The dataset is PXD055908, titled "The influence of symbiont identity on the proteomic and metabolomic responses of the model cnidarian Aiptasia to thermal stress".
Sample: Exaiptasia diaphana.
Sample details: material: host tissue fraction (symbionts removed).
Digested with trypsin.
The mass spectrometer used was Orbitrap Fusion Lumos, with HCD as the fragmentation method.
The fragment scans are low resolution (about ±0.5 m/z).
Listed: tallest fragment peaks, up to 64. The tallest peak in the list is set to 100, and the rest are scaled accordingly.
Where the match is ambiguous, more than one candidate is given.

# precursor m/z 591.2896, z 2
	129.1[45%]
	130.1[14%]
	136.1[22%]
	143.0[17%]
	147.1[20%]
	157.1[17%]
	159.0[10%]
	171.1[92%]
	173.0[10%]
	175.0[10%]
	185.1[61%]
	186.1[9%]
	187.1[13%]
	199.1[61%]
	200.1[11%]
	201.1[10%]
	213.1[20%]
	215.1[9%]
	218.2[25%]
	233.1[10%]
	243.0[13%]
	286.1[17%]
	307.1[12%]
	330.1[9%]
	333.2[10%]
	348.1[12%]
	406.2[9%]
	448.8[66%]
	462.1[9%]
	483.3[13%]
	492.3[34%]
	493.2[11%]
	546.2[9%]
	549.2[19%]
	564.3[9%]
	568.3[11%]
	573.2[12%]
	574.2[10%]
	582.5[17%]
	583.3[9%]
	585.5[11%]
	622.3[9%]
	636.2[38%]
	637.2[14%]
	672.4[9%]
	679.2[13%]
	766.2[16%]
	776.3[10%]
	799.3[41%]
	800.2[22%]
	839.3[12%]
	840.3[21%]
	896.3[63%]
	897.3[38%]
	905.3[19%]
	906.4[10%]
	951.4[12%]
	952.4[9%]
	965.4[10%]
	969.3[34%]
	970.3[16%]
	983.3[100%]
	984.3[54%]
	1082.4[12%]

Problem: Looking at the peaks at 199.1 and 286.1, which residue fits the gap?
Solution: It works out to 87.0, which fits serine (S) (residue mass 87.0).

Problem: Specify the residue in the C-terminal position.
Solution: Lysine, K.

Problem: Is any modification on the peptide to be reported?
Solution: Nope.

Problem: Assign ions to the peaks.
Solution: 147.1 is y1 +K | 218.2 is y2 +A | 333.2 is y3 +D | 462.1 is y4 +E | 549.2 is y5 +S | 636.2 is y6 +S | 799.3 is y7 +Y | 896.3 is y8 +P | 448.8 is y8^2 | 983.3 is y9 +S | 492.3 is y9^2 | 1082.4 is y10 +V | 199.1 is b2 +VV | 286.1 is b3 +S | 546.2 is b5 +PY | 129.1 is y1-18 | 965.4 is y9-18 | 171.1 is a2 | 582.5 is p-18^2 | 136.1 is immonium Y | 637.2 is y6 M+1 | 800.2 is y7 M+1 | 897.3 is y8 M+1 | 984.3 is y9 M+1

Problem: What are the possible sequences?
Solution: {"VVSPYSSEDAK": "confident"}

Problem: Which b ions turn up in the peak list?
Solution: b2, b3 and b5.

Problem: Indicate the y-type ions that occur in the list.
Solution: y1, y2, y3, y4, y5, y6, y7, y8, y9 and y10.

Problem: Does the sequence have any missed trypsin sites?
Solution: Missed cleavages: none.

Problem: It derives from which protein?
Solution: Pyruvate dehydrogenase E1 component subunit beta (A0A913XGR4), residues 179 to 189.